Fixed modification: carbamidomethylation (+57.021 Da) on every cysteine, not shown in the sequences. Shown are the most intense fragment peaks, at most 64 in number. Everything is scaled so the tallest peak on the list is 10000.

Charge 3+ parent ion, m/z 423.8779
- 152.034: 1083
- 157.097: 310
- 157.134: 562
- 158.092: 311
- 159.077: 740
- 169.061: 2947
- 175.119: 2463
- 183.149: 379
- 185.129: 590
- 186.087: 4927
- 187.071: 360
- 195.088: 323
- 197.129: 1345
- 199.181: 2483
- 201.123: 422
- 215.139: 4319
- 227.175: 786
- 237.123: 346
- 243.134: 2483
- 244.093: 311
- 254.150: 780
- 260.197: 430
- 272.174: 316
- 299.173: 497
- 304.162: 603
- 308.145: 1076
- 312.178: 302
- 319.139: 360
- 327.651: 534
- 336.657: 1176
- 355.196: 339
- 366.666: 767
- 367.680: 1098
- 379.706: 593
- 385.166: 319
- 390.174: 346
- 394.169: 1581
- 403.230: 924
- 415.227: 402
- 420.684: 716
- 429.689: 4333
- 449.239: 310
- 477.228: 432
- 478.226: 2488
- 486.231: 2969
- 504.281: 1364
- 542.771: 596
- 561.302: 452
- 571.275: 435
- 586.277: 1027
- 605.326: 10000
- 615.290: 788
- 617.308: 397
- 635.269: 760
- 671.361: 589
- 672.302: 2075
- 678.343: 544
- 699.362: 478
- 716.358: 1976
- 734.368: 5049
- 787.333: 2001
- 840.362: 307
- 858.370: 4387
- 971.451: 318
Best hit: GQIIADGHSTDR
Estimated confidence: 0.99
Other candidates: none in contention
Molecular formula: C51H84N18O20
Calculated monoisotopic mass: 1268.6109 Da
Bond coverage: 8 of 11
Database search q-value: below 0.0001
Protein's organism: Aquifex aeolicus
Peak identities: [(157.13, "int(IA-CO)"), (158.09, "a2"), (159.08, "int(AD-CO)"), (169.06, "b2-NH3"), (175.12, "y1"), (185.13, "int(IA)"), (186.09, "b2"), (187.07, "int(AD)"), (195.09, "int(GH)"), (199.18, "int(II-CO)"), (227.18, "int(II)"), (244.09, "int(ADG)"), (299.17, "b3"), (308.15, "y5++"), (327.65, "y6-H2O++"), (336.66, "y6++"), (385.17, "y7-H2O++"), (394.17, "y7++"), (420.68, "y8-H2O++"), (429.69, "y8++"), (477.23, "y9-H2O++"), (478.23, "y4"), (486.23, "y9++"), (542.77, "y10++"), (615.29, "y5"), (672.30, "y6"), (787.33, "y7"), (840.36, "y8-H2O"), (858.37, "y8"), (971.45, "y9")]
Another precursor seems to contribute: IETTVER, charge 2, m/z 424.23; its peaks: b2 243.13, y2 304.16, y3 403.23, y4 504.28, y5 605.33, y6 734.37

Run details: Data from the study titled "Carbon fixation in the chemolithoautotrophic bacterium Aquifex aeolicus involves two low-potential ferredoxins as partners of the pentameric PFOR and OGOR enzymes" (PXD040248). Sample from Aquifex aeolicus. Sample conditions: strain: VF5; material: cells; medium: SME mineral medium with thiosulfate under H2/CO2; time: late exponential phase; extract: total protein extract (5% SDS), S-Trap digestion. Proteins were proteolysed with trypsin. Spectra were acquired by HCD fragmentation; the instrument was Q Exactive.